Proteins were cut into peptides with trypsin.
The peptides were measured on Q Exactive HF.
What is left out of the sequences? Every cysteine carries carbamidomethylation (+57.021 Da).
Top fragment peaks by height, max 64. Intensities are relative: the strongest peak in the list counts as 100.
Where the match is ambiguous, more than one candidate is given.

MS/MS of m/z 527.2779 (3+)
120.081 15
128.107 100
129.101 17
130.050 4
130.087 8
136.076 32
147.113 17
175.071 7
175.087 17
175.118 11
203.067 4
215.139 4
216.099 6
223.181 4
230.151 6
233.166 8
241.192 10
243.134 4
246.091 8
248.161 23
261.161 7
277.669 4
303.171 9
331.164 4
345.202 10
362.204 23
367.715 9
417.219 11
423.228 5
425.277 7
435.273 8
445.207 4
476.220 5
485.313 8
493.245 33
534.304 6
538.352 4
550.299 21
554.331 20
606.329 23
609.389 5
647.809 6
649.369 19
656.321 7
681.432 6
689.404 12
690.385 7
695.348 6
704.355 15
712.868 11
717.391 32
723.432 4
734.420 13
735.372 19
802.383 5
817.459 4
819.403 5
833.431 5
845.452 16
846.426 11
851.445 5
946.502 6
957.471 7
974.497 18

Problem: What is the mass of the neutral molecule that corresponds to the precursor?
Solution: Using (m/z − 1.00728) × 3, the mass is 1578.812 Da.

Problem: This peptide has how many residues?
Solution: Its length is 12 residues.

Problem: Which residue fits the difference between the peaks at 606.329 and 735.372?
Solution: Measured gap 129.043 versus residue mass 129.043: a match to glutamate (E).

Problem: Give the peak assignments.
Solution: 128.107: a1; 493.245: y4; 136.076: Y immonium; 717.391: b5; 362.204: y3; 248.161: y2; 606.329: y5; 554.331: b4; 735.372: y6; 974.497: b7; 129.101: y1-H2O; 147.113: y1; 845.452: b6; 704.355: y11-NH3(2+); 689.404: a5; 712.868: y11(2+); 241.192: a2; 130.087: y1-NH3; 246.091: int(MN); 957.471: b7-NH3; 656.321: y10(2+); 216.099: int(NT); 647.809: y10-NH3(2+); 230.151: y2-H2O; 946.502: a7; 476.220: y4-NH3; 423.228: b6(2+); 277.669: b4(2+); 817.459: a6; 243.134: int(EL); 215.139: int(EL-CO)

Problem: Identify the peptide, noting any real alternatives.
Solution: (+42.01)-LLREYQELMNTK
How sure: 0.85

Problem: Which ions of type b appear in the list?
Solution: b4, b5, b6 and b7.

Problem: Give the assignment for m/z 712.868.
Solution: m/z 712.868 is identified as y11(2+), representing the last 11 residues (LREYQELMNTK), charge 2+.